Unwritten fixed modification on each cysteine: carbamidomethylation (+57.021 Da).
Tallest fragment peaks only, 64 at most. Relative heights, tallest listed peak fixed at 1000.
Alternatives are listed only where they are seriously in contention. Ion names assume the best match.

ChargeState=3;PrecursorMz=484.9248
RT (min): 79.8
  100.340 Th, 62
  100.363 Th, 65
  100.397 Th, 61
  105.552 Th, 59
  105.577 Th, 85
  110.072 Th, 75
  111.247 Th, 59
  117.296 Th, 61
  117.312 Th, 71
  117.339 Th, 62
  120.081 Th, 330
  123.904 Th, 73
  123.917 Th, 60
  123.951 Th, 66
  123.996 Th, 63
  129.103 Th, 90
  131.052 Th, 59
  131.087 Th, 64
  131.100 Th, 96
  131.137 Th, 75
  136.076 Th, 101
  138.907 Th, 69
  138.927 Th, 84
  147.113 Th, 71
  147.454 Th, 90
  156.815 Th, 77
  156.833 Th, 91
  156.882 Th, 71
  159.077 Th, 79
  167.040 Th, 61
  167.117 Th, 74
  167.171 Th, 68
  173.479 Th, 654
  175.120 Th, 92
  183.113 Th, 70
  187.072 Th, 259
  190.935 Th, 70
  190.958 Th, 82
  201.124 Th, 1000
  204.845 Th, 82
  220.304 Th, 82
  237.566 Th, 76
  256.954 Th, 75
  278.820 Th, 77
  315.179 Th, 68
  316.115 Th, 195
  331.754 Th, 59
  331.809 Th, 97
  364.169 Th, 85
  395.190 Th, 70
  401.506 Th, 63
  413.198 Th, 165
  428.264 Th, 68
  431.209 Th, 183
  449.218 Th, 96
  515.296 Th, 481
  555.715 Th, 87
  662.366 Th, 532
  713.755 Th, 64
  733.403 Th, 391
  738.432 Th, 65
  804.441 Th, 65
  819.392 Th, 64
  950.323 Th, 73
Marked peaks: 147.113 = y1 | 738.432 = y8 | 129.103 = y1-H2O | 201.124 = y2-NH3 | 413.198 = b8-H2O²⁺ | 110.072 = H immonium | 136.076 = Y immonium
Top candidate: ITAYHEAGHALAAK (uncertain, 60%) or something unlisted (uncertain, 40%)
Observed mass: 1451.753 Da

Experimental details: Taxonomy: Nitratidesulfovibrio vulgaris str. Hildenborough. Experimental condition: strain: Hildenborough DSM 644; material: whole cell pellet; treatment: no sulfamethoxazole; dose: 0 µM; medium: hydrogen, acetate, sulfate; time: day 31, late stationary phase; extract: tryptic digest of crude extract. enzyme=trypsin. Fragmentation: HCD; instrument: Orbitrap Fusion.